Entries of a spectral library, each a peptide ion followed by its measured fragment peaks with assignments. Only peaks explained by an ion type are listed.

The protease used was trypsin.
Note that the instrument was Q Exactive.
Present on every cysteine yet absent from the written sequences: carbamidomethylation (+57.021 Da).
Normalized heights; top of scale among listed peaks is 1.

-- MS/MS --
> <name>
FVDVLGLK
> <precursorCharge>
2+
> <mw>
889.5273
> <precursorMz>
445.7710
| Ion m/z | height | Annotation |
| ----- | ----- | ----- |
| 120.081 | 1.00 | imm(F) |
| 129.103 | 0.08 | y1-H2O |
| 130.087 | 0.04 | y1-NH3 |
| 147.113 | 0.12 | y1 |
| 187.109 | 0.05 | internal VD-CO |
| 215.103 | 0.07 | internal VD |
| 219.149 | 0.43 | a2 |
| 247.144 | 0.06 | b2 |
| 260.197 | 0.06 | y2 |
| 317.218 | 0.17 | y3 |
| 328.188 | 0.03 | internal DVL |
| 362.172 | 0.03 | b3 |
| 385.208 | 0.14 | internal DVLG |
| 430.301 | 0.11 | y4 |
| 529.368 | 0.08 | y5 |
| 644.397 | 0.38 | y6 |
| 743.467 | 0.14 | y7 |
Conf.: near certain, 99%

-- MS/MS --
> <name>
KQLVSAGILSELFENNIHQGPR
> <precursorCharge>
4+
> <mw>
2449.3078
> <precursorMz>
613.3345
| Ion m/z | height | Annotation |
| ----- | ----- | ----- |
| 101.071 | 0.10 | imm(Q) |
| 102.055 | 0.26 | imm(E) |
| 110.072 | 0.30 | imm(H) |
| 120.081 | 1.00 | b2-H2O++ |
| 173.129 | 0.25 | internal LS-CO |
| 175.119 | 0.12 | y1 |
| 183.113 | 0.09 | internal LS-H2O |
| 189.087 | 0.07 | internal SE-CO |
| 201.124 | 0.41 | internal LS |
| 217.082 | 0.23 | internal SE |
| 240.133 | 0.07 | b2-NH3 |
| 283.141 | 0.12 | internal QGP |
| 329.193 | 0.28 | y3 |
| 330.166 | 0.11 | internal LSE |
| 457.251 | 0.32 | y4 |
| 468.241 | 0.08 | y8++ |
| 532.764 | 0.08 | y9++ |
| 594.307 | 0.44 | y5 |
| 606.302 | 0.37 | y10++ |
| 684.407 | 0.52 | b7 |
| 707.391 | 0.09 | y6 |
| 770.881 | 0.22 | y13++ |
| 797.491 | 0.51 | b8 |
| 821.451 | 0.10 | y7 |
| 935.477 | 0.23 | y8 |
| 1064.527 | 0.09 | y9 |
| 1211.587 | 0.10 | y10 |
Conf.: near certain, 99%